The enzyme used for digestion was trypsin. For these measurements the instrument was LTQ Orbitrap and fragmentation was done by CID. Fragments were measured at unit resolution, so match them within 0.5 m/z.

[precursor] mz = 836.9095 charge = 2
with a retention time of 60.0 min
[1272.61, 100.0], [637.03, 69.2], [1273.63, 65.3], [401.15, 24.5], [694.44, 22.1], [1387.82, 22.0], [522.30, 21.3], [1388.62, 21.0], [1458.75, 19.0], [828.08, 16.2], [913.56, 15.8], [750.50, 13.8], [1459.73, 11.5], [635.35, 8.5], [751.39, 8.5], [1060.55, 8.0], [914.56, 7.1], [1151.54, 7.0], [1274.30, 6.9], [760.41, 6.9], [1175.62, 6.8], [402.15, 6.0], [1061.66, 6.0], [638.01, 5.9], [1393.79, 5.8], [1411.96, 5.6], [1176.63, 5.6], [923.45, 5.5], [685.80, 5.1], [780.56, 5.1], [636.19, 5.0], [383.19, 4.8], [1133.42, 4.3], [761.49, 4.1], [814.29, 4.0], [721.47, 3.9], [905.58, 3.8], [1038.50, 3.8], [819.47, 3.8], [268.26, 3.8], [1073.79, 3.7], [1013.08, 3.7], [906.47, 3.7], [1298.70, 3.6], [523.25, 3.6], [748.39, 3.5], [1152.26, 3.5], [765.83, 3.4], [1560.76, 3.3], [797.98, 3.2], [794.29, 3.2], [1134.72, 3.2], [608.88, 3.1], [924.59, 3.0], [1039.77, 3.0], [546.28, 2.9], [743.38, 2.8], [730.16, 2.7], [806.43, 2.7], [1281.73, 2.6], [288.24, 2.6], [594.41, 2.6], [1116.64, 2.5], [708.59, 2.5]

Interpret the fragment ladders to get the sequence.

A neutral mass of 1671.804 Da follows from the precursor at m/z 836.9095 with charge 2+.

Start at 19.018 (water plus a proton) and follow the y series from the C-terminus:
y(n) 522.30: +503.28 = an unassigned stretch
y(n) 635.35: +113.05 = L/I
y(n) 750.50: +115.15 = D
y(n) 913.56: +163.06 = Y
y(n) 1060.55: +146.99 = F
y(n) 1175.62: +115.07 = D
y(n) 1272.61: +96.99 = P
y(n) 1387.82: +115.21 = D
y(n) 1458.75: +70.93 = A
Delta mass, final y ion to intact peptide (MH+): 214.06 = a gap that could be D + V, or L/I + T

b fragments, read from the N-terminus, starting with one proton (1.007):
b(n) 401.15: +400.14 = an unassigned stretch
b(n) 760.41: +359.26 = an unassigned stretch
b(n) 923.45: +163.04 = Y
b(n) 1038.50: +115.05 = D
b(n) 1151.54: +113.04 = L/I
b(n) 1298.70: +147.16 = F
Taking water and the last b ion from MH+ leaves 356.10 = an unassigned stretch

These steps get as far as [214.06]ADPDFYDLF[356.10], leaving the gaps open. L is written for L/I.

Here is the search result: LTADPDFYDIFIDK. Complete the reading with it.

LT accounts for the 214.06 gap (calc. 214.132).
IDK accounts for the 356.10 gap (calc. 356.206).
Peptide mass: 1671.803 Da (calculated).

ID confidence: confident, 99%
Peaks accounted for:
| m/z | ion |
|---|---|
| 268.26 | b3-H2O |
| 383.19 | b4-H2O |
| 401.15 | b4 |
| 402.15 | b4 isotope |
| 522.30 | y4 |
| 523.25 | y4 isotope |
| 635.35 | y5 |
| 637.03 | y10^2+ |
| 694.44 | y11^2+ |
| 750.50 | y6 |
| 751.39 | y6 isotope |
| 760.41 | b7 |
| 761.49 | b7 isotope |
| 780.56 | y13^2+ |
| 828.08 | precursor-H2O^2+ |
| 905.58 | b8-H2O |
| 913.56 | y7 |
| 914.56 | y7 isotope |
| 923.45 | b8 |
| 924.59 | b8 isotope |
| 1038.50 | b9 |
| 1060.55 | y8 |
| 1061.66 | y8 isotope |
| 1151.54 | b10 |
| 1175.62 | y9 |
| 1176.63 | y9 isotope |
| 1272.61 | y10 |
| 1273.63 | y10 isotope |
| 1298.70 | b11 |
| 1387.82 | y11 |
| 1393.79 | b12-H2O |
| 1458.75 | y12 |
| 1459.73 | y12 isotope |